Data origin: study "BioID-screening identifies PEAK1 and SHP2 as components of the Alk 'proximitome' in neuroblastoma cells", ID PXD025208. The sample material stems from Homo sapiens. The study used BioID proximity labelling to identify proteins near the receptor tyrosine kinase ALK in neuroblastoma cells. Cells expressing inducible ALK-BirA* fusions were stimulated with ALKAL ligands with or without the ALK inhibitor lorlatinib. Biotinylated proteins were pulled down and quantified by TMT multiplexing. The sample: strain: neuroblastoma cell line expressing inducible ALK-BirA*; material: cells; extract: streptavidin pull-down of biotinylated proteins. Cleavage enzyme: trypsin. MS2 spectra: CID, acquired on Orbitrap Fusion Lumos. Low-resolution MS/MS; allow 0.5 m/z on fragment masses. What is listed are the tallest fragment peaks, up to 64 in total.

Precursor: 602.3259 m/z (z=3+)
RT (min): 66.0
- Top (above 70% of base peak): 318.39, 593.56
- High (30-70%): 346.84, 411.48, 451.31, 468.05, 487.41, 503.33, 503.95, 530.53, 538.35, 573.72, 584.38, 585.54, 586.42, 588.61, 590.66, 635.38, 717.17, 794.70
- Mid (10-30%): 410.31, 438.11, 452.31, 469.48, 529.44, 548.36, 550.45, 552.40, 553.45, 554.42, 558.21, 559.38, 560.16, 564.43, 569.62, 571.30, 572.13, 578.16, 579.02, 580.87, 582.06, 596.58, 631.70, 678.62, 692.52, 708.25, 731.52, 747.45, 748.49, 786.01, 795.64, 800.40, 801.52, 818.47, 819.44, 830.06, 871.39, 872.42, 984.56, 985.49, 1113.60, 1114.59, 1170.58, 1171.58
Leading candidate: DAGEGGLSLAIEGPSK[+304.2071] (confidence 0.99)
Molecular formula: C71[13C]7H130N18[15N]2O28 | Error: +1.1 ppm | Matched intensity: 39% | Bond coverage: 9 of 15 | Species: Homo sapiens
Fragment ions: 318.39 is y3^2 | 411.48 is y5^2 | 346.84 is y4^2 | 451.31 is y1 | 635.38 is y3 | 585.54 is b13^2 | 538.35 is y2 | 503.33 is y7^2 | 717.17 is y12^2 | 984.56 is b11 | 871.39 is b10 | 560.16 is y8^2 | 800.40 is b9 | 692.52 is y4 | 548.36 is b12-H2O^2 | 1113.60 is b12 | 1170.58 is b13 | 596.58 is prec-H2O^3 | 872.42 is b10 iso1 | 452.31 is y1 iso1 | 985.49 is b11 iso1